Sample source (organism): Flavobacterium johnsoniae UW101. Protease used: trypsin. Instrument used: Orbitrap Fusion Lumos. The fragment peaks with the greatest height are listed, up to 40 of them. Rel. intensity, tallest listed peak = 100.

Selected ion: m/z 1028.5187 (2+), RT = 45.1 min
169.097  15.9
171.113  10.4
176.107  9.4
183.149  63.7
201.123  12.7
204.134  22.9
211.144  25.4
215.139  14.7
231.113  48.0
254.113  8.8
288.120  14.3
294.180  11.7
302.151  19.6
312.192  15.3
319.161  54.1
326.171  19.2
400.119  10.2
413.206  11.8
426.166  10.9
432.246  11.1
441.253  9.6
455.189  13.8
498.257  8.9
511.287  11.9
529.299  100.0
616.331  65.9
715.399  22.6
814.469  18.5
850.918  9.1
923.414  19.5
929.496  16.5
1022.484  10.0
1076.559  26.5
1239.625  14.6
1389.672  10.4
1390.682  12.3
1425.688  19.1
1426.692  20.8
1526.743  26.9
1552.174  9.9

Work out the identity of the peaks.
y5	529.30
y6	616.33
PI-CO internal	183.15
y3	319.16
b2-H2O	231.11
y14	1526.74
y10	1076.56
PI internal	211.14
y2	204.13
y7	715.40
y13 M+1	1426.69
b3-H2O	302.15
PID internal	326.17
y13	1425.69
y8	814.47
y9	929.50
AP internal	169.10
PIT internal	312.19
IT internal	215.14
y11	1239.63
TGE internal	288.12
y5-H2O	511.29
SPID internal	413.21
PIT-H2O internal	294.18
y4	432.25
YFD internal	426.17
PITGE internal	498.26

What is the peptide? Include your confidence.
FTAPITGEYFDVVSPIDGK (prob. 99%)

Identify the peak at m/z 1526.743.
The annotation at m/z 1526.743 is y14, which stands for the last 14 residues (TGEYFDVVSPIDGK), charge 1+.

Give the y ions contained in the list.
y2, y3, y4, y5, y6, y7, y8, y9, y10, y11, y13 and y14.

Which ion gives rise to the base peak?
The ion at m/z 529.299 is y5, corresponding to the last 5 residues (PIDGK), charge 1+.